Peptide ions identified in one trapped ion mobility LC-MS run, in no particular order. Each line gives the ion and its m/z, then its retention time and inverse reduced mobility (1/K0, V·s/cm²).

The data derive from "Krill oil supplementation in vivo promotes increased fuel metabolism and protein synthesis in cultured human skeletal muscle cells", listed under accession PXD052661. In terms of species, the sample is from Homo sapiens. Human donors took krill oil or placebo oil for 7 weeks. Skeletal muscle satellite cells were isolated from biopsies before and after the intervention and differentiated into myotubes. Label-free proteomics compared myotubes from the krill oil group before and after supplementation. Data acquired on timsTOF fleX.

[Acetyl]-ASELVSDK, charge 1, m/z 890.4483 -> 1/K0 1.253, RT 15.7 min
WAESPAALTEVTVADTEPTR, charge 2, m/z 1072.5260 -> 1/K0 1.090, RT 36.3 min
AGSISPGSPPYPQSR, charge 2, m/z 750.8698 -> 1/K0 0.913, RT 17.2 min
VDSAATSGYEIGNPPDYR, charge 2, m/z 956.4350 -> 1/K0 1.003, RT 23.4 min
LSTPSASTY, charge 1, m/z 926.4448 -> 1/K0 1.245, RT 18.3 min
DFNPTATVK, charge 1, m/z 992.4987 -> 1/K0 1.274, RT 18.2 min
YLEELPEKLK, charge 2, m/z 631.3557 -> 1/K0 0.890, RT 22.4 min
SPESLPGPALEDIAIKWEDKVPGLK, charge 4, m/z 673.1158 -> 1/K0 0.862, RT 48.8 min
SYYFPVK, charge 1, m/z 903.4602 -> 1/K0 1.267, RT 23.0 min
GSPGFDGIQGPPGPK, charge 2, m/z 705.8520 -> 1/K0 0.918, RT 23.0 min
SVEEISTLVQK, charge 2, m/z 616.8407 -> 1/K0 0.861, RT 24.8 min
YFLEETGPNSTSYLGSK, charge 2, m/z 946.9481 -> 1/K0 1.029, RT 30.0 min
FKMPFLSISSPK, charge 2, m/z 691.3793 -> 1/K0 0.932, RT 36.6 min
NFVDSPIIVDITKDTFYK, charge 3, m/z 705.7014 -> 1/K0 0.875, RT 49.5 min
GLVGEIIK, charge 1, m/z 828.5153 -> 1/K0 1.208, RT 25.8 min
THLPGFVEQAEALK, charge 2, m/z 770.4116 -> 1/K0 0.952, RT 28.6 min
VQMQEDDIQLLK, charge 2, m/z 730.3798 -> 1/K0 0.937, RT 29.3 min
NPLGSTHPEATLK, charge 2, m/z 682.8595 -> 1/K0 0.902, RT 14.0 min
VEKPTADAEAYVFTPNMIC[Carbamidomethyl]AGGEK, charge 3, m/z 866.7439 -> 1/K0 0.891, RT 33.4 min
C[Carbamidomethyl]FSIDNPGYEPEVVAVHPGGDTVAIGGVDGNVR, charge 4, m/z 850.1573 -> 1/K0 0.993, RT 39.6 min
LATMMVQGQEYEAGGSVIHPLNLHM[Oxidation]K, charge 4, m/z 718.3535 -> 1/K0 0.865, RT 30.9 min
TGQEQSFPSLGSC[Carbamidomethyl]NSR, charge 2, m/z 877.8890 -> 1/K0 0.955, RT 20.1 min
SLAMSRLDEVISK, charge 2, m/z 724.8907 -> 1/K0 0.911, RT 29.3 min
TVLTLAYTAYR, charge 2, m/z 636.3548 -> 1/K0 0.908, RT 31.3 min
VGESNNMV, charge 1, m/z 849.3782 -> 1/K0 1.173, RT 13.9 min
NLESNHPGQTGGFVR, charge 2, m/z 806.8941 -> 1/K0 0.959, RT 12.8 min
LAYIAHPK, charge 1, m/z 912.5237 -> 1/K0 1.267, RT 9.9 min
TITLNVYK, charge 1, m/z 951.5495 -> 1/K0 1.273, RT 18.9 min
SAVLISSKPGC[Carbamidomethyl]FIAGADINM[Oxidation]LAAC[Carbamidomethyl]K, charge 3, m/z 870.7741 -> 1/K0 1.014, RT 37.6 min